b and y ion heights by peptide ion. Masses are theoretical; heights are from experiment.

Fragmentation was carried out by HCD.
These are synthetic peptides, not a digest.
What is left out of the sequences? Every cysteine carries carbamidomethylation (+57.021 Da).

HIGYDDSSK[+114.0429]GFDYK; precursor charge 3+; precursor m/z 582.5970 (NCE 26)
#1 147.113,22 [y1]
#2 251.150,30 [b2]
#3 310.176,100 [y2]
#4 425.203,13 [y3]
#5 436.219,17 [y6++]
#6 471.235,10 [b4]
#7 479.735,17 [y7++]
#8 523.251,18 [y8++]
#9 559.249,8 [b9++]
#10 572.271,13 [y4]
#11 580.765,7 [y9++]
#12 586.262,20 [b5]
#13 629.293,83 [y5]
#14 701.289,44 [b6]
#15 718.807,47 [b12++]
#16 719.810,9 [y11++]
#17 748.320,22 [y12++]
#18 788.321,24 [b7]
#19 804.862,14 [y13++]
#20 871.431,21 [y6]
#21 875.353,22 [b8]
#22 958.463,13 [y7]

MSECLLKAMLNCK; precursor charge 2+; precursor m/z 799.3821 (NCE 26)
#1 147.113,28 [y1]
#2 307.143,39 [y2]
#3 421.186,43 [y3]
#4 508.153,13 [b4]
#5 534.270,27 [y4]
#6 621.237,32 [b5]
#7 625.825,54 [y10++]
#8 665.311,32 [y5]
#9 690.346,56 [y11++]
#10 733.862,43 [y12++]
#11 734.321,64 [b6]
#12 736.348,91 [y6]
#13 864.443,100 [y7]
#14 933.453,14 [b8]
#15 977.527,60 [y8]
#16 1064.494,36 [b9]
#17 1090.611,44 [y9]
#18 1177.578,27 [b10]
#19 1250.642,11 [y10]
#20 1291.621,12 [b11]

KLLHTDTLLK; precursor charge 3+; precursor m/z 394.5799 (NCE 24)
#1 147.113,60 [y1]
#2 242.186,3 [b2]
#3 246.668,23 [b4++]
#4 260.197,17 [y2]
#5 297.192,7 [b5++]
#6 345.705,20 [y6++]
#7 354.706,10 [b6++]
#8 355.270,3 [b3]
#9 373.281,7 [y3]
#10 405.229,37 [b7++]
#11 414.235,53 [y7++]
#12 461.771,53 [b8++]
#13 470.777,47 [y8++]
#14 474.329,33 [y4]
#15 492.329,17 [b4]
#16 518.313,43 [b9++]
#17 527.319,100 [y9++]
#18 589.356,27 [y5]
#19 690.403,43 [y6]
#20 809.452,10 [b7]
#21 827.462,10 [y7]
#22 922.536,20 [b8]

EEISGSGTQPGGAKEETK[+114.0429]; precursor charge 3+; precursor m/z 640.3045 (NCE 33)
#1 259.092,40 [b2]
#2 261.156,17 [y1]
#3 362.203,11 [y2]
#4 467.235,1 [y8++]
#5 491.246,1 [y3]
#6 515.762,25 [y9++]
#7 620.289,2 [y4]
#8 630.315,1 [y11++]
#9 650.312,1 [b14++]
#10 658.826,2 [y12++]
#11 660.284,1 [b7]
#12 702.342,3 [y13++]
#13 730.852,5 [y14++]
#14 748.384,6 [y5]
#15 761.331,1 [b8]
#16 774.368,11 [y15++]
#17 819.421,4 [y6]
#18 830.910,2 [y16++]
#19 876.442,8 [y7]
#20 933.464,13 [y8]
#21 1030.516,100 [y9]
#22 1158.575,1 [y10]

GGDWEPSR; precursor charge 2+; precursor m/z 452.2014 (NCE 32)
#1 115.050,9 [b2]
#2 175.119,19 [y1]
#3 230.077,10 [b3]
#4 262.151,3 [y2]
#5 337.666,3 [y5++]
#6 359.204,100 [y3]
#7 416.156,2 [b4]
#8 488.246,50 [y4]
#9 545.199,3 [b5]
#10 674.326,25 [y5]
#11 789.353,5 [y6]

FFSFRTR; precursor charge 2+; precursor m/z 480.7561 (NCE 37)
#1 175.119,100 [y1]
#2 276.167,39 [y2]
#3 290.172,16 [y4++]
#4 295.144,48 [b2]
#5 333.688,32 [y5++]
#6 382.176,13 [b3]
#7 407.222,90 [y6++]
#8 432.268,6 [y3]
#9 579.336,13 [y4]
#10 666.368,74 [y5]
#11 685.346,16 [b5]
#12 786.393,6 [b6]
#13 813.437,32 [y6]

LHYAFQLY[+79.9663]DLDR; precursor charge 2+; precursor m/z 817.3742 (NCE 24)
#1 175.119,22 [y1]
#2 251.150,100 [b2]
#3 403.230,8 [y3]
#4 414.214,60 [b3]
#5 485.251,26 [b4]
#6 632.319,21 [b5]
#7 760.378,9 [b6]
#8 760.832,56 [y11++]
#9 761.287,32 [y5]
#10 873.462,8 [b7]
#11 874.371,7 [y6]
#12 1002.429,9 [y7]
#13 1149.498,38 [y8]
#14 1220.535,48 [y9]
#15 1383.598,92 [y10]

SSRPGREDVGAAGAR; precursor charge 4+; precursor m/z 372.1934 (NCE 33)
#1 175.071,11 [b2]
#2 175.119,41 [y1]
#3 187.611,5 [y4++]
#4 246.156,13 [y2]
#5 295.811,6 [b8+++]
#6 301.174,4 [y7++]
#7 303.178,71 [y3]
#8 321.178,6 [b6++]
#9 331.172,8 [b3]
#10 374.215,40 [y4]
#11 437.901,28 [y13+++]
#12 443.212,100 [b8++]
#13 445.252,8 [y5]
#14 485.247,3 [b5]
#15 492.746,12 [b9++]
#16 501.260,5 [y10++]
#17 502.273,5 [y6]
#18 521.257,68 [b10++]
#19 556.776,16 [b11++]
#20 578.297,7 [y12++]
#21 601.342,2 [y7]
#22 641.348,3 [b6]

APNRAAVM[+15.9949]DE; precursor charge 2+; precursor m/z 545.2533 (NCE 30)
#1 148.060,14 [y1]
#2 169.097,7 [b2]
#3 263.087,46 [y2]
#4 291.161,3 [b6++]
#5 340.696,10 [b7++]
#6 410.123,50 [y3]
#7 414.213,22 [b8++]
#8 439.241,10 [b4]
#9 471.727,43 [b9++]
#10 509.191,11 [y4]
#11 509.735,38 [y9++]
#12 510.278,8 [b5]
#13 581.315,46 [b6]
#14 680.384,100 [b7]
#15 807.367,2 [y7]
#16 827.419,49 [b8]
#17 921.409,12 [y8]
#18 942.446,12 [b9]
#19 1018.462,4 [y9]